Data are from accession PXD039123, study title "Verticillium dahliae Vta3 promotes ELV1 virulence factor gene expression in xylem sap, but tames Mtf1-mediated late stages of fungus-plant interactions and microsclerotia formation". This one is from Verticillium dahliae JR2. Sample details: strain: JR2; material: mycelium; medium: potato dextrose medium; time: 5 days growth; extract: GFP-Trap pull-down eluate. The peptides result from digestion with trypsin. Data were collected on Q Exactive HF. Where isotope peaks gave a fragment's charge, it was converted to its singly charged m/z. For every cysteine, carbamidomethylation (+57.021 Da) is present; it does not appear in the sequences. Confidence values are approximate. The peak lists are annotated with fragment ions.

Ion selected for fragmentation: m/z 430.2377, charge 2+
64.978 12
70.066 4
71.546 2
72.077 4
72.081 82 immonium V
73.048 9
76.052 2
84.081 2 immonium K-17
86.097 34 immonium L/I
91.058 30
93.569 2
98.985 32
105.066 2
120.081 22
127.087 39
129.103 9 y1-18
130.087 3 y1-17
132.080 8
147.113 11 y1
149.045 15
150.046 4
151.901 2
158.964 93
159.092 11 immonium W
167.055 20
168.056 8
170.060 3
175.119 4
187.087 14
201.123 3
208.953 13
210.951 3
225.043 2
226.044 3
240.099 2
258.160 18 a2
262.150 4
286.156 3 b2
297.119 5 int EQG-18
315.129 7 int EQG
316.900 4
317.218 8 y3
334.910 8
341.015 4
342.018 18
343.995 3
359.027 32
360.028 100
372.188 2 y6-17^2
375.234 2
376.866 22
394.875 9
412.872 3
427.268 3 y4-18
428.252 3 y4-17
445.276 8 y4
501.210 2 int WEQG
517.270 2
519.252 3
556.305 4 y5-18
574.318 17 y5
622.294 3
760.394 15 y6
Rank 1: VWEQGIK [99%]
Modifications: none
Chemical formula: C40H62N10O11
Mass error: +1.0 ppm
Bond coverage: 5 of 6
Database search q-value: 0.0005
Observed mass: 858.461 Da
Residues whose order the peaks leave open: G5-I6